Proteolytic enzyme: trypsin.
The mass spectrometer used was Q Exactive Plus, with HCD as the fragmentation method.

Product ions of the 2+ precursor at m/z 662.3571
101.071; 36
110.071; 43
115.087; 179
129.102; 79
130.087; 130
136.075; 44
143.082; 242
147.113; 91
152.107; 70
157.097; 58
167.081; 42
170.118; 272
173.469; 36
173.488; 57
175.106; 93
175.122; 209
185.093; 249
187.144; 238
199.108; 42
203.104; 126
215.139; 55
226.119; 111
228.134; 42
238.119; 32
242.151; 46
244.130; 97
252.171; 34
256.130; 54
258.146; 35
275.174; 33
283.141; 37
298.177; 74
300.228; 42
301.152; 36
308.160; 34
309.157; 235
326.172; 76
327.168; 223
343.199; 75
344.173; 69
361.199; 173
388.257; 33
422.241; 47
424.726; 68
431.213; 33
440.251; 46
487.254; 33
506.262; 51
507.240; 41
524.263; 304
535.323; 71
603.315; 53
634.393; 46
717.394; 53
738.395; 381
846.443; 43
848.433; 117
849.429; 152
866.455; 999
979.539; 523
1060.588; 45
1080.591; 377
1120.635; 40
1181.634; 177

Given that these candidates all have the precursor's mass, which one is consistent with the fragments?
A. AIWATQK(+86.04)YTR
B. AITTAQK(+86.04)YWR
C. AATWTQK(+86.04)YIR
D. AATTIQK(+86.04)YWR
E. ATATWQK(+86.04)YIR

D, peptide AATTIQK(+86.04)YWR.

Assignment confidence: highly likely, 90%
Fragment matches:
  101.071 immonium Q
  115.087 a2
  136.075 immonium Y
  143.082 b2
  175.106 TT-28 internal
  175.122 y1
  185.093 TT-18 internal
  187.144 TI-28 internal
  203.104 TT internal
  215.139 TI internal
  226.119 b3-18
  242.151 IQ internal
  244.130 b3
  327.168 b4-18
  343.199 QK(+86.04) internal
  344.173 y2-17
  361.199 y2
  440.251 b5-18
  506.262 QK(+86.04)Y internal
  507.240 y3-17
  524.263 y3
  738.395 y4
  849.429 y5-17
  866.455 y5
  979.539 y6
  1080.591 y7
  1181.634 y8